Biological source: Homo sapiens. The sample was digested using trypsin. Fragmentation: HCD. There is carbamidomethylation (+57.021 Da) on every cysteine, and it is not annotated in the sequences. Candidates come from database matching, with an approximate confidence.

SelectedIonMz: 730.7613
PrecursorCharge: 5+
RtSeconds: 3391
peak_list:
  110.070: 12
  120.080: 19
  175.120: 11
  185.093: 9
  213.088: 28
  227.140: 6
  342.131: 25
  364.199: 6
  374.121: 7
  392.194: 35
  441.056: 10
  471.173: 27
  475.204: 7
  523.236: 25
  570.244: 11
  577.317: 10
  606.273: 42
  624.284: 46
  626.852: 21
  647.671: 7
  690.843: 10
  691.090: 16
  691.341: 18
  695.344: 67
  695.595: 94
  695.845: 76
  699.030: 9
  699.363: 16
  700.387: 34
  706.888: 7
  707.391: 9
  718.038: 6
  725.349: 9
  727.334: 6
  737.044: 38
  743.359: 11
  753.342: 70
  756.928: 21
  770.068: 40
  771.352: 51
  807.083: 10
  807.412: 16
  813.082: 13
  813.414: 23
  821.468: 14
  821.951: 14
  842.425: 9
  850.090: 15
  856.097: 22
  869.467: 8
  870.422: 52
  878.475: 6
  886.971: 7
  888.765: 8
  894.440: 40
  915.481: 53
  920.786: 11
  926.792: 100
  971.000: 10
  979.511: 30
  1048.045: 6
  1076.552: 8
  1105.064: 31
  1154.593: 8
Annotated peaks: 110.070 [immonium H] | 120.080 [immonium F] | 175.120 [y1] | 342.131 [int(PDE)] | 374.121 [int(DEE)] | 471.173 [int(PDEE)] | 570.244 [int(PDEEV)] | 577.317 [y9^2] | 626.852 [y10^2] | 699.030 [y17^3] | 699.363 [y17^3 13C] | 700.387 [y11^2] | 718.038 [y18^3] | 737.044 [y19^3] | 756.928 [y12^2] | 770.068 [y20^3] | 813.082 [y21^3] | 813.414 [y21^3 13C] | 856.097 [y22^3] | 869.467 [y7] | 886.971 [y14^2] | 894.440 [y23^3] | 915.481 [y15^2] | 926.792 [y24^3] | 971.000 [y16-NH3^2] | 979.511 [y16^2] | 1048.045 [y17^2] | 1076.552 [y18^2] | 1105.064 [y19^2] | 1154.593 [y20^2]
Candidate: (ac)-TIHMTFVPDEEVGGHQGMELFVQRPEFHALR [secure]
Elemental formula: C163H245N45O47S2
Backbone bonds with an ion: 17 of 30
Source protein: Aminoacylase-1 (ACY1, Q03154)
Location: 138-168
Taxon: Homo sapiens
Order not shown by the fragments: T1-V7, M18-E19, Q23-R24, P25-L30